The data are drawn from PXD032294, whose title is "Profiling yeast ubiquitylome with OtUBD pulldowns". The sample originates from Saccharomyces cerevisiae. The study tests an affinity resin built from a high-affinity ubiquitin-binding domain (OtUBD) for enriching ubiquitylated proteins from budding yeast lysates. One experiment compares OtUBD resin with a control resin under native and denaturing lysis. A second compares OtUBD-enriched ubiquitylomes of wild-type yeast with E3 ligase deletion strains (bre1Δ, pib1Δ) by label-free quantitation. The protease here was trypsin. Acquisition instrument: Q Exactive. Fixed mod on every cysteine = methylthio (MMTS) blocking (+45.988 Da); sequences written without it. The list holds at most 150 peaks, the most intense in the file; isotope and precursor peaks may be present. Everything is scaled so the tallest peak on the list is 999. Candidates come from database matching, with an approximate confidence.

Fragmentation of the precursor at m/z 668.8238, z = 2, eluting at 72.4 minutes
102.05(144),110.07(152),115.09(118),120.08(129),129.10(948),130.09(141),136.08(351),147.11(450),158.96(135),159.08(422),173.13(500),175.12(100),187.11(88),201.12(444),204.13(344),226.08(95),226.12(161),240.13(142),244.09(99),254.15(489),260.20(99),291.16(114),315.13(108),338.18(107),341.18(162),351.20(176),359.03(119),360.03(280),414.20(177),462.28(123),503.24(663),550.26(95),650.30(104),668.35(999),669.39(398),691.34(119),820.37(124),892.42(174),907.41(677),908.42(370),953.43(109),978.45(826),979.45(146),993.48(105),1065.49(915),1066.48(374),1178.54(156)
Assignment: ASLSASENDMALK
Certainty: 99%
Modified residues: none; Share of listed intensity explained: 55%; Bonds covered: 9 of 12; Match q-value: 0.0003; Source protein: RNA-binding protein RMD9-like, mitochondrial (YBR238C, P38330); Location: 351-363; Organism: Saccharomyces cerevisiae; Order not shown by the fragments: A1-S2, N8-D9, M10-A11
Ion assignments:
y1 147.11
y2 260.20
y4 462.28
y6 691.34
y7 820.37
y8 907.41
y9 978.45
y10 1065.49
b2 159.08
y1-H2O 129.10
y1-NH3 130.09
b3-H2O 254.15
b4-H2O 341.18
int(SL-CO) 173.13
int(SL) 201.12
int(EN-H2O) 226.08
int(EN) 244.09
imm(E) 102.05
y8 13C 908.42
y9 13C 979.45